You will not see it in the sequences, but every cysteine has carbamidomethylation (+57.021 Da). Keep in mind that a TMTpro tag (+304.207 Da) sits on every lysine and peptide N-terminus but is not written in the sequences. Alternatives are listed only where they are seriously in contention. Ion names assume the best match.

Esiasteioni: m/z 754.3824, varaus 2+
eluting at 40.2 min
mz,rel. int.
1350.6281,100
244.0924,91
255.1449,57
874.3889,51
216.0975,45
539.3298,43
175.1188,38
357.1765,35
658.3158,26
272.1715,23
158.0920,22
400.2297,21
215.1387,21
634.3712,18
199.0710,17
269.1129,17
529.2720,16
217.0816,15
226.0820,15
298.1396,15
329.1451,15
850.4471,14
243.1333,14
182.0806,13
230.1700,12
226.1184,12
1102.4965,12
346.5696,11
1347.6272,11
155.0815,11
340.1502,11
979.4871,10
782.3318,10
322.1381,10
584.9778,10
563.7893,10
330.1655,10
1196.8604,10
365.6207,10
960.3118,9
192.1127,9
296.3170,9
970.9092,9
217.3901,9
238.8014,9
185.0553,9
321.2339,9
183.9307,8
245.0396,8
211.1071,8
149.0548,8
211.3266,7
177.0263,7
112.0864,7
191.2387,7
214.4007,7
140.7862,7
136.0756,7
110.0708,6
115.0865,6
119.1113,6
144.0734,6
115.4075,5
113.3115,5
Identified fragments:
| m/z | ion |
|---|---|
| 175.1188 | y1 |
| 272.1715 | y2 |
| 400.2297 | y3 |
| 529.2720 | y4 |
| 658.3158 | y5 |
| 874.3889 | y7 |
| 1102.4965 | y9 |
| 634.3712 | b3 |
| 850.4471 | b5 |
| 979.4871 | b6 |
| 158.0920 | y1-NH3 |
| 255.1449 | y2-NH3 |
| 112.0864 | immonium R-NH3 |
Best hit: TLDSEEEQPR - 99%
Mods: only the fixed ones | Theoretical neutral mass: 1506.7487 Da | Precursor error: +1.1 ppm | Intensity explained: 29% | Bond coverage: 7 of 9 | Source protein: HIRA-interacting protein 3 (Hirip3, Q8BLH7) | Observed mass: 1506.750 Da | Order not fixed by the main ion series: L2-D3, S4-E5

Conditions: In terms of species, the sample is from Mus musculus. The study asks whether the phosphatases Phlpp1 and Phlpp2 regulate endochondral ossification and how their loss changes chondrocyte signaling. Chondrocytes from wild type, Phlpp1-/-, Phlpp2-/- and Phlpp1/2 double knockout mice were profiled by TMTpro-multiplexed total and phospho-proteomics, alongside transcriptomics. Experimental condition: material: chondrocytes; extract: total protein (unenriched); fraction: 06. The protease here was trypsin. Data were collected on Orbitrap Fusion Lumos.